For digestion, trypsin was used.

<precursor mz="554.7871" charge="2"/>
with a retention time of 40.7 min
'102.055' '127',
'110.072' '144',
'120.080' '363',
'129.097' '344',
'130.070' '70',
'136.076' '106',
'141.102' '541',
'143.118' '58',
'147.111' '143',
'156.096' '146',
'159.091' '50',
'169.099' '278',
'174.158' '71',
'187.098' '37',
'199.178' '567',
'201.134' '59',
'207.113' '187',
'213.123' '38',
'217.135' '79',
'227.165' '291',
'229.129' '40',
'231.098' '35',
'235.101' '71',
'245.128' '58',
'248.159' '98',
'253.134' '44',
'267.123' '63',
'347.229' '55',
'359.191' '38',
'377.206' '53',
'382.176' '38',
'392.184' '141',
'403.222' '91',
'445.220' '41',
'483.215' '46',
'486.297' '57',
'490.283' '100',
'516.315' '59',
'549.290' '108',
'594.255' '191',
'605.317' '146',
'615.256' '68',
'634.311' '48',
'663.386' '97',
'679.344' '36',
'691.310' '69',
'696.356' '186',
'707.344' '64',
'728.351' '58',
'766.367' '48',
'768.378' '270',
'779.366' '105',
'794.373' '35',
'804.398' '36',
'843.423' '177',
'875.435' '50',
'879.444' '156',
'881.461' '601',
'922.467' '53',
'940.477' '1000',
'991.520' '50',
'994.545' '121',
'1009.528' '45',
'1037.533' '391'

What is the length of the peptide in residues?
Its length is 10 residues.

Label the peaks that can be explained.
147.111 y1 | 347.229 y3 | 549.290 y5 | 696.356 y6 | 843.423 y7 | 940.477 y8 | 1037.533 y9 | 169.099 b2 | 875.435 b8 | 922.467 y8-H2O | 141.102 a2 | 382.176 internal FFS | 594.255 internal PFFSD | 691.310 internal PPFFSD | 707.344 internal PFFSDI | 120.080 immonium F

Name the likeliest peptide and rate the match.
1) APPFFSDISK	near certain
Another precursor seems to contribute: LGEHNIDVLEGNEQFINAAK, charge 4, m/z 553.53; its peaks: 516.315 y5 | 663.386 y6 | 779.366 b7 | 991.520 b9